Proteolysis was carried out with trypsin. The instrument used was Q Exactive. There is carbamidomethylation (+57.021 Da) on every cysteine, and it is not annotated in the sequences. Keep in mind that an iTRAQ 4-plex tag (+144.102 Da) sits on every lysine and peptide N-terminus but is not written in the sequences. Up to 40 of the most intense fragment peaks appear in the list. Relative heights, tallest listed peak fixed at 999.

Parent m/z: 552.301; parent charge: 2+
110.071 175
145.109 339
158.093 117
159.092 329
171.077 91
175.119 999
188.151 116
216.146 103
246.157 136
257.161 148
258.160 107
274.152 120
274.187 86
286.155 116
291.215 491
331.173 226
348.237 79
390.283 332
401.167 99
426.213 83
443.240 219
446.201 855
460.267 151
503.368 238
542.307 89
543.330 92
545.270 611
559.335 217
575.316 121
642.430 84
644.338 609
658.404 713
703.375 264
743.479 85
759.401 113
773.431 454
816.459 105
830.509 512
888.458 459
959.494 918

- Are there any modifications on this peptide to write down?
  No modification to report.

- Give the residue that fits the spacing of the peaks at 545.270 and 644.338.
  Taking the difference yields 99.068, in agreement with valine (V), residue mass 99.068.

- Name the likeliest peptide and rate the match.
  {"ADDVVWVR": "99%"}

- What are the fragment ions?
  175.12 is y1 | 446.20 is b3 | 658.40 is y5 | 545.27 is b4 | 644.34 is b5 | 888.46 is y7 | 773.43 is y6 | 145.11 is whole tag | 159.09 is imm. W | 331.17 is b2 | 443.24 is y3-17 | 559.34 is y4 | 460.27 is y3 | 257.16 is y2-17 | 158.09 is y1-17 | 188.15 is a1 | 286.16 is int VW | 258.16 is int VW-28 | 216.15 is b1 | 542.31 is y4-17 | 274.19 is y2

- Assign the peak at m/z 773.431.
  m/z 773.431 is y6: the last 6 residues (DVVWVR), charge 1+.

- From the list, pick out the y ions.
  y1, y2, y3, y4, y5, y6 and y7.

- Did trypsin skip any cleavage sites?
  Missed sites: 0.